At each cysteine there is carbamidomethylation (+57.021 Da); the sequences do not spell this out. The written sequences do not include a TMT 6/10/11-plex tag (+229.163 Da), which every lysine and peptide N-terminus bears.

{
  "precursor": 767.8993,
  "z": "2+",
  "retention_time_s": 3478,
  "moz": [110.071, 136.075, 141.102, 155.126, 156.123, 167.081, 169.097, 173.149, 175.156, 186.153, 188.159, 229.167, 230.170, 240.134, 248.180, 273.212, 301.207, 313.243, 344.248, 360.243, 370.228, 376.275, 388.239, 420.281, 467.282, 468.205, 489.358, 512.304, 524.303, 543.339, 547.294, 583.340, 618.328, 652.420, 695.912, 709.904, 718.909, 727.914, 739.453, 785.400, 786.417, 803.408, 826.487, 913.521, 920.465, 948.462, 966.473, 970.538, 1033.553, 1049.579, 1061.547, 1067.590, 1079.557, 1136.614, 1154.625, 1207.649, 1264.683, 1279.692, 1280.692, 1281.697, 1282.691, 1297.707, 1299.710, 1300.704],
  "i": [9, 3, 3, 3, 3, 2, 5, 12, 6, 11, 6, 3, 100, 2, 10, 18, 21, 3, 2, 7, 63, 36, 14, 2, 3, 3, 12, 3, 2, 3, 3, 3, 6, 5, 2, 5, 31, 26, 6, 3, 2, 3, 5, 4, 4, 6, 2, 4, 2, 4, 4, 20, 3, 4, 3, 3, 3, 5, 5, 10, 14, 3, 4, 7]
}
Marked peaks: y1 (376.275), y2 (489.358), y3 (652.420), y4 (739.453), y5 (826.487), y6 (913.521), y7 (970.538), y8 (1067.590), b1 (301.207), b2 (468.205), y8-H2O (1049.579), y9-H3PO4 (1136.614), b2-H3PO4 (370.228), b3-H3PO4 (467.282), b4-H3PO4 (524.303), b7-H3PO4 (785.400), b8-H3PO4 (948.462), b9-H3PO4 (1061.547), a1 (273.212), parent-H3PO4++ (718.909), immonium Y (136.075), cleaved tag (230.170)
Call: AS[Phospho]PGSSSYLK
Confidence in the match: secure, 99%
Molecular formula: C59[13C]8H110N13[15N]2O23P | Calculated mass: 1533.7846 Da | Precursor mass error: -0.3 ppm | Explained intensity: 61% | Cleavages seen: 9 of 9 | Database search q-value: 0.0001 | Taxon: Homo sapiens | Residues whose order the peaks leave open: none

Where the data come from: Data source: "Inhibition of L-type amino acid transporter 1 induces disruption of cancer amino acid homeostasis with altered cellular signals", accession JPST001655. The sample was sourced from Homo sapiens. Proteolysis was carried out with trypsin. Mass spectrometer: Q Exactive.